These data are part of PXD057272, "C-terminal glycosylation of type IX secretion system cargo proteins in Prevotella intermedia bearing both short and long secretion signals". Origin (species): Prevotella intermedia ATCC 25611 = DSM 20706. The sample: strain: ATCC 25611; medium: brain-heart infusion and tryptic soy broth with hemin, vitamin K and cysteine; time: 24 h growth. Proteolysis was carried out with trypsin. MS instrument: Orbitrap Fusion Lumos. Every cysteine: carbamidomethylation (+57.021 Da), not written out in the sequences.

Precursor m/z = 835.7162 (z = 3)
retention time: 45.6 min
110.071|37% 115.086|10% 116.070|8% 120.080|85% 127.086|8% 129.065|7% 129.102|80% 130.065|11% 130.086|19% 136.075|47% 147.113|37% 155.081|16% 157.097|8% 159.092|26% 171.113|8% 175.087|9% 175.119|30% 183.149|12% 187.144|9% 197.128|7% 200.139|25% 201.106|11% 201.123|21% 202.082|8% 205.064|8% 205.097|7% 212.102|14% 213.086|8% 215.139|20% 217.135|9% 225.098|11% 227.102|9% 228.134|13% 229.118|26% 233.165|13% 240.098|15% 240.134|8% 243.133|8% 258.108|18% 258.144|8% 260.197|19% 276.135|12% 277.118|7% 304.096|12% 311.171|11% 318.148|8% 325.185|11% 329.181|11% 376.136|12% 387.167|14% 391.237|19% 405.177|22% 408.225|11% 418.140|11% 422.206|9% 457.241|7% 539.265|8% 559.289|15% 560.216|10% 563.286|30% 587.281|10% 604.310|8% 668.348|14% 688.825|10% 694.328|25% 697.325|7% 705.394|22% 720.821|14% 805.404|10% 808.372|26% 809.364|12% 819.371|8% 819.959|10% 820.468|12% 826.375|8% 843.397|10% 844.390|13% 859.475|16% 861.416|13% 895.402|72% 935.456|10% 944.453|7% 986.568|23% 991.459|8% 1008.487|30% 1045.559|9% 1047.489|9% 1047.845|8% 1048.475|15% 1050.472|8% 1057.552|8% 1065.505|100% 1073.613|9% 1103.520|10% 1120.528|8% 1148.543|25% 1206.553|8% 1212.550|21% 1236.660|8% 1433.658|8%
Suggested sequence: AKEQFEQFGPMM(ox)GLSNMGDMIK (90%); or AKEQFEQFGPM(ox)MGLSNMGDMIK (10%)
The site of the modification is ambiguous.
Chemical formula: C107H169N27O34S4; Theoretical neutral mass: 2504.1208 Da; Mass error: +2.4 ppm; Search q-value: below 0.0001; Observed mass: 2504.127 Da; Order not fixed by the main ion series: A1-K2, E6-Q7, P10-M11, G13-L14, G18-D19
Peak annotations for the first candidate:
147.113 y1
260.197 y2
391.237 y3
563.286 y5
694.328 y6
808.372 y7
895.402 y8
1212.550 y11
200.139 b2
329.181 b3
457.241 b4
604.310 b5
861.416 b7
1008.487 b8
1065.505 b9
720.821 b12 2+
129.102 y1-H2O
130.086 y1-NH3
1148.543 y11-CH4SO
1433.658 y14-CH4SO
311.171 b3-H2O
587.281 b5-NH3
843.397 b7-H2O
844.390 b7-NH3
422.206 b7-H2O 2+
991.459 b8-NH3
1047.489 b9-H2O
1048.475 b9-NH3
240.134 internal GLS-H2O
258.144 internal GLS
304.096 internal MGD
318.148 internal M(ox)GL
376.136 internal PMM(ox)
387.167 internal EQF-H2O
405.177 internal EQF
418.140 internal NMGD
120.080 imm(F)